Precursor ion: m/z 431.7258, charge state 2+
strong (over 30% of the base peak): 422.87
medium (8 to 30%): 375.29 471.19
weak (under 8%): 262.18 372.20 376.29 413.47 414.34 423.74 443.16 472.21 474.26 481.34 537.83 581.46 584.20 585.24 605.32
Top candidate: QEMVLSR (prob. 99%)
Modified residues: none; Calculated mass: 861.4378 Da; Bond coverage: 4 of 6; Observed mass: 861.437 Da; Residues the ladder does not order: Q1-E2, S6-R7
Identified fragments:
262.18 → y2
372.20 → b3-NH3
375.29 → y3
376.29 → y3 isotope
422.87 → precursor-H2O^2
471.19 → b4-NH3
472.21 → b4-NH3 isotope
474.26 → y4
584.20 → b5-NH3
585.24 → b5-NH3 isotope
605.32 → y5

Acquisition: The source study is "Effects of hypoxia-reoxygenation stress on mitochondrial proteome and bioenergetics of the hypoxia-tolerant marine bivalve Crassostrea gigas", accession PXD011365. Sample source (organism): Magallana gigas. Conditions of this sample: material: gill mitochondria; extract: phosphoprotein-enriched mitochondrial proteins. Proteins were cut into peptides with trypsin. The fragmentation method was CID. Fragment masses are of low resolution, good to about 0.5 m/z.